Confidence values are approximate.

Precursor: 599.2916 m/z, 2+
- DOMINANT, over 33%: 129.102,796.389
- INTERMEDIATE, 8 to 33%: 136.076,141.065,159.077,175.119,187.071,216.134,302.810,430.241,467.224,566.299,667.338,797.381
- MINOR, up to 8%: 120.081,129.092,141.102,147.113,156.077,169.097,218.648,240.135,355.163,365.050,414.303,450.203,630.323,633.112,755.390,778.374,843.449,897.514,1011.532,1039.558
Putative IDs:
1. ADSKETVYER (prob. 0.99)
Mods: none; Theoretical neutral mass: 1196.5673 Da; Bond coverage: 6 of 9; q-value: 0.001; Precursor neutral mass: 1196.569 Da; Peptide ends: one end was not made by the enzyme
Annotation:
| m/z | ion |
|---|---|
| 136.08 | immonium Y |
| 159.08 | a2 |
| 175.12 | y1 |
| 187.07 | b2 |
| 450.20 | y3-NH3 |
| 467.22 | y3 |
| 566.30 | y4 |
| 667.34 | y5 |
| 778.37 | y6-H2O |
| 796.39 | y6 |

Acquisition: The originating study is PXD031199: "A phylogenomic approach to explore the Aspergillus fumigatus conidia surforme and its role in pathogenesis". The peptides result from digestion with trypsin. Which instrument? Q Exactive HF.